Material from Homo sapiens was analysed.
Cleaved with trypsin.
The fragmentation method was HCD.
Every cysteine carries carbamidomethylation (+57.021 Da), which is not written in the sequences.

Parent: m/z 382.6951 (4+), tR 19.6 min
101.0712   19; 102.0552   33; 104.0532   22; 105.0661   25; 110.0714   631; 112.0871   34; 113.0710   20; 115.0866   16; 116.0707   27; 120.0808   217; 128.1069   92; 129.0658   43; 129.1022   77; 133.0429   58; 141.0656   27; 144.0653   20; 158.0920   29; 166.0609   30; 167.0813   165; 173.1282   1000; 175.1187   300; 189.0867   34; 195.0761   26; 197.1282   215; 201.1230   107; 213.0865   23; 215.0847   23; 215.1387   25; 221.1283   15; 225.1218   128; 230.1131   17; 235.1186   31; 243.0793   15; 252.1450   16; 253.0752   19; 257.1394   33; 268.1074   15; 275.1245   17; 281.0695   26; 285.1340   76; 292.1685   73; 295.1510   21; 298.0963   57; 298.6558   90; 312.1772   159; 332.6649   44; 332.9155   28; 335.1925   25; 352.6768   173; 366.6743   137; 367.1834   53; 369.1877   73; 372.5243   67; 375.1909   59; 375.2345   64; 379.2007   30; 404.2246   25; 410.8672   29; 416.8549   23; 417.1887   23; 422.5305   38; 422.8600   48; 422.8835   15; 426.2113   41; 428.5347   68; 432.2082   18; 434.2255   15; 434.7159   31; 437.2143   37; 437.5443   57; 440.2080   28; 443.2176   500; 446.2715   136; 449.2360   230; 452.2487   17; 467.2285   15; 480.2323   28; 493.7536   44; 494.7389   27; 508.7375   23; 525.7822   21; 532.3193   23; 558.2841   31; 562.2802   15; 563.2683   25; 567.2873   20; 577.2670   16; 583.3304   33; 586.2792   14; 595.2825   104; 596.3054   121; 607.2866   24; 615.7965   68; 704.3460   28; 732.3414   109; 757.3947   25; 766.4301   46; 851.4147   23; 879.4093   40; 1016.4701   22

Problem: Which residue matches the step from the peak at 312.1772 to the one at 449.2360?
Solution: The two peaks differ by 137.0588; this matches histidine (H), residue mass 137.0589.

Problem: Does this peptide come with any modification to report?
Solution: The answer is no.

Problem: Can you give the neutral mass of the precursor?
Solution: By the relation M = (m/z − 1.00728) × 4, M is 1526.751 Da.

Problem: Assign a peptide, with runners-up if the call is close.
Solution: SIPDRPEHFHHR [0.99]

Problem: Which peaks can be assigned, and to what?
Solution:
- a2, 173.1282
- imm. H, 110.0714
- y10+++, 443.2176
- y1, 175.1187
- y3, 449.2360
- imm. F, 120.0808
- y2, 312.1772
- y3++, 225.1218
- y4, 596.3054
- internal-PDRPEH, 732.3414
- b2, 201.1230
- internal-PDRPE, 595.2825
- y4++, 298.6558
- internal-HF, 285.1340
- internal-PDR, 369.1877
- y9++, 615.7965
- y8+++, 372.5243
- y5++, 367.1834
- y10++++, 332.6649
- imm. R-NH3, 112.0871
- imm. E, 102.0552
- internal-HF-CO, 257.1394
- y8++, 558.2841
- y9+++, 410.8672
- y1-NH3, 158.0920
- y10++++ 13C, 332.9155
- y7++, 480.2323
- y9-NH3++, 607.2866
- internal-PD, 213.0865
- y2-NH3, 295.1510
- y3-NH3, 432.2082
- internal-HH, 275.1245